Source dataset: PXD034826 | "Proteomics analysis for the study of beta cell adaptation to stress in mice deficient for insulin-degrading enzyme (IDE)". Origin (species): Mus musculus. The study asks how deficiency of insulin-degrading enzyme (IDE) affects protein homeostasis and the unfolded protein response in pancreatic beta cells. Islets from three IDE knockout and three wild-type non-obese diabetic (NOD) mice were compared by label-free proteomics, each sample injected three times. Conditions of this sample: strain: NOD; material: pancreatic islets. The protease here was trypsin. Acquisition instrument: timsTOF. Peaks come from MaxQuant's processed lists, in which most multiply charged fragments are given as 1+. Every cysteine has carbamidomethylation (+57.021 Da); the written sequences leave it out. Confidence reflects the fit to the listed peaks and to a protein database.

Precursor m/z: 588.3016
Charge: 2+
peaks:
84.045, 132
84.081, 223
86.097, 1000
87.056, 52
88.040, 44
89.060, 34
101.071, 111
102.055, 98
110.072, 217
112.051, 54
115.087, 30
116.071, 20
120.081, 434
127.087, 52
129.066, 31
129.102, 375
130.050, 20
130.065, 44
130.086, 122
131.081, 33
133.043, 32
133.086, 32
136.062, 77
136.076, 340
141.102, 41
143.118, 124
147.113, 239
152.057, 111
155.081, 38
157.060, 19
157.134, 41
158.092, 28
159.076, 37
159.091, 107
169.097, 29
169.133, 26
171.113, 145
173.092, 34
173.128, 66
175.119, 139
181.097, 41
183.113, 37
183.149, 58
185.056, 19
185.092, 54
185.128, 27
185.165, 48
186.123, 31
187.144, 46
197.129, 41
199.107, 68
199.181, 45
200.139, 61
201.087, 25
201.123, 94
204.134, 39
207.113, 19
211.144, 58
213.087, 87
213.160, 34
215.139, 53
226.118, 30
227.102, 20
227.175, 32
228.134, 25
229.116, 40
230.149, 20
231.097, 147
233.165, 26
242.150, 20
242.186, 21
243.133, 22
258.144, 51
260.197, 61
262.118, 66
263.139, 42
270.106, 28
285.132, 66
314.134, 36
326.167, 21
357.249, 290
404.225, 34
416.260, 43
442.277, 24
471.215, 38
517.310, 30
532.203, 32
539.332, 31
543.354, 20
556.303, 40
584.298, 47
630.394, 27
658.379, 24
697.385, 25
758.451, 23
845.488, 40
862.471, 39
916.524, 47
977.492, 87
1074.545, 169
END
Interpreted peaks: 147.11: y1 +K, 260.20: y2 +L, 357.25: y3 +P, 543.35: y5 +SV, 658.38: y6 +D, 862.47: y8 +GF, 977.49: y9 +D, 1074.55: y10 +P, 199.11: b2 +TP, 314.13: b3 +D, 129.10: y1-H2O, 130.09: y1-NH3, 242.19: y2-H2O, 181.10: b2-H2O, 171.11: a2, 270.11: PDG internal, 532.20: PDGFD internal, 84.08: K-NH3 immonium, 86.10: L/I immonium, 88.04: D immonium, 120.08: F immonium
Call: TPDGFDSVPLK
ID confidence: 0.99
Runners-up: none in contention
Mods: none
Chemical formula: C53H82N12O18
Monoisotopic mass: 1174.5870 Da
Bonds covered: 8 of 10
Protein: Endosome/lysosome-associated apoptosis and autophagy regulator 1 (Elapor1, A2AFS3)
Protein positions: 989-999
Species: Mus musculus